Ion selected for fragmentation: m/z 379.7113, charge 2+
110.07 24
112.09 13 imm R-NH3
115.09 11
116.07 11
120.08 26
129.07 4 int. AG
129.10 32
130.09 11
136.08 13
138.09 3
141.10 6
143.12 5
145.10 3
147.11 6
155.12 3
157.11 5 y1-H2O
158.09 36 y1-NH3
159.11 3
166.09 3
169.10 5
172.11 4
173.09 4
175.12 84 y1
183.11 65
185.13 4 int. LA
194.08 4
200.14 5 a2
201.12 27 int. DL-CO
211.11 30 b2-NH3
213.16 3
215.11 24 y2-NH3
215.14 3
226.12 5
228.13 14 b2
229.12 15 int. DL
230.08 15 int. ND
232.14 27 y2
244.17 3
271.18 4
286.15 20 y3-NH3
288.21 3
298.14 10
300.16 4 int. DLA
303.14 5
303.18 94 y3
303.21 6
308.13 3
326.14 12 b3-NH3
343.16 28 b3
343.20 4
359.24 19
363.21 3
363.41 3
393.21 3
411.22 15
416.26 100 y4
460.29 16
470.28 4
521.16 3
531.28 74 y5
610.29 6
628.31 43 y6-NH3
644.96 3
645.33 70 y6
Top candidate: LNDLAGR 0.99
PTMs: none
Molecular formula: C31H55N11O11
Precursor mass error: -0.3 ppm
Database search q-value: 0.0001
Source protein: Sulfite reductase [NADPH] subunit beta (cys-4, Q7S8U6)
Protein's organism: Neurospora crassa
Residues whose order the peaks leave open: none

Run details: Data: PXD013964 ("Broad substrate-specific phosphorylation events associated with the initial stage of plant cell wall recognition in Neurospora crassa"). Organism: Neurospora crassa. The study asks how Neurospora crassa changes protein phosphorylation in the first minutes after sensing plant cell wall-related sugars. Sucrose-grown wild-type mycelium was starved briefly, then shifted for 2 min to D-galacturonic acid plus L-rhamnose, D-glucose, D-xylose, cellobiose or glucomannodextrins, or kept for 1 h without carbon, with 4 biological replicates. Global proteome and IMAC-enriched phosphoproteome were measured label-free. For digestion, trypsin was used. Measurements were performed with Q Exactive as the instrument.